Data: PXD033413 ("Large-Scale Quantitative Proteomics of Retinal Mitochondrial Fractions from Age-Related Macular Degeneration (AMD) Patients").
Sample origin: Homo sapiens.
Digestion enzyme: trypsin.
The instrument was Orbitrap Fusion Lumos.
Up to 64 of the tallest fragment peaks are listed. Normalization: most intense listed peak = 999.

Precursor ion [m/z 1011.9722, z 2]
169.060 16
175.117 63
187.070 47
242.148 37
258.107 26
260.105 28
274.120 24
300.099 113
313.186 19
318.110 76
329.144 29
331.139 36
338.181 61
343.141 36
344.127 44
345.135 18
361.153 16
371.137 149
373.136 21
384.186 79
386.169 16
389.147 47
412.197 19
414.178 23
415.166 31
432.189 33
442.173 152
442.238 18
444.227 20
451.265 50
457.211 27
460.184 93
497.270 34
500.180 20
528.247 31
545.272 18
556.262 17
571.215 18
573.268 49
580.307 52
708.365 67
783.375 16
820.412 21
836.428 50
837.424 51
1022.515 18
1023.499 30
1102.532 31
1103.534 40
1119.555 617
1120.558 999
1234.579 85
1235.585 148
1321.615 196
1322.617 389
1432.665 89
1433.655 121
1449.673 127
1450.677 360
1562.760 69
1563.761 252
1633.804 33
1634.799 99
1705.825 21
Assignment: EGMAALQSDPWQQELYR isolated at M+1
Est. probability: 90%
Modifications: none; Chemical formula: C88H132N24O29S; Monoisotopic mass: 2020.9313 Da; Intensity explained: 86%; Cleavages seen: 14 of 16
Peaks accounted for:
1120.558 y8 isotope
1119.555 y8
1322.617 y10 isotope
1450.677 y11 isotope
1563.761 y12 isotope
1321.615 y10
442.173 b5-H2O
371.137 b4-H2O
1235.585 y9 isotope
1449.673 y11
300.099 b3-H2O
1634.799 y13 isotope
460.184 b5
1234.579 y9
318.110 b3
1562.760 y12
708.365 y5
175.117 y1
338.181 y2
580.307 y4
837.424 y6 isotope
836.428 y6
451.265 y3
573.268 b6
389.147 b4
187.070 b2
1103.534 y8-NH3 isotope
242.148 LQ internal
331.139 GMAA internal
1633.804 y13
432.189 a5
1102.532 y8-NH3
260.105 GMA internal
258.107 QE internal
274.120 MAA internal
412.197 PWQ internal
313.186 ALQ internal
545.272 a6
169.060 b2-H2O
361.153 a4